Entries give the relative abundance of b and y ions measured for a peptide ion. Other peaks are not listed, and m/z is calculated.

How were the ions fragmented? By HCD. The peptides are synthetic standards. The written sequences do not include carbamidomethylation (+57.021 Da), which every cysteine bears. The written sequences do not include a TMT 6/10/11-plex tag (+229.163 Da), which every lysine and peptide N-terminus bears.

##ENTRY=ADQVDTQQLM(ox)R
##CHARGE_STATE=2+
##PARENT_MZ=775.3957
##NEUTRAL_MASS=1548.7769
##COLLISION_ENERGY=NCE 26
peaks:
1375.672: 6 (b10)
1249.584: 6 (y10)
1228.637: 7 (b9)
1134.557: 27 (y9)
1115.553: 8 (b8)
1006.499: 3 (y8)
987.494: 8 (b7)
907.430: 7 (y7)
859.436: 6 (b6)
792.403: 63 (y6)
758.388: 100 (b5)
691.356: 2 (y5)
643.361: 13 (b4)
563.297: 2 (y4)
544.293: 10 (b3)
435.238: 2 (y3)
416.234: 68 (b2)
322.154: 2 (y2)
301.207: 15 (b1)
175.119: 17 (y1)

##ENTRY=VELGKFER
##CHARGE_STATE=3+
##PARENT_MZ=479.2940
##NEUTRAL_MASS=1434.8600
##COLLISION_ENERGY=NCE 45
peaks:
1107.636: 9 (y7)
978.593: 4 (y6)
865.509: 3 (y5)
628.387: 12 (b4)
571.365: 11 (b3)
566.860: 2 (b6^2+)
554.322: 5 (y7^2+)
493.326: 23 (b5^2+)
489.800: 7 (y6^2+)
458.281: 56 (b2)
451.230: 8 (y3)
433.258: 2 (y5^2+)
329.239: 34 (b1)
304.162: 9 (y2)
226.119: 4 (y3^2+)
175.119: 100 (y1)

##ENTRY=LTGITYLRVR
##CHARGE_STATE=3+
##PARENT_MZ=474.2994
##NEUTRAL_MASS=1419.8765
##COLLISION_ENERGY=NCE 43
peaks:
1078.637: 5 (y9)
977.589: 4 (y8)
807.484: 8 (y6)
715.455: 14 (b5)
706.436: 6 (y5)
614.407: 29 (b4)
574.355: 6 (b8^2+)
543.373: 5 (y4)
539.822: 16 (y9^2+)
501.323: 95 (b3)
489.298: 6 (y8^2+)
460.787: 3 (y7^2+)
444.302: 22 (b2)
430.288: 5 (y3)
404.245: 8 (y6^2+)
353.722: 5 (y5^2+)
343.254: 27 (b1)
274.187: 68 (y2)
272.190: 3 (y4^2+)
175.119: 100 (y1)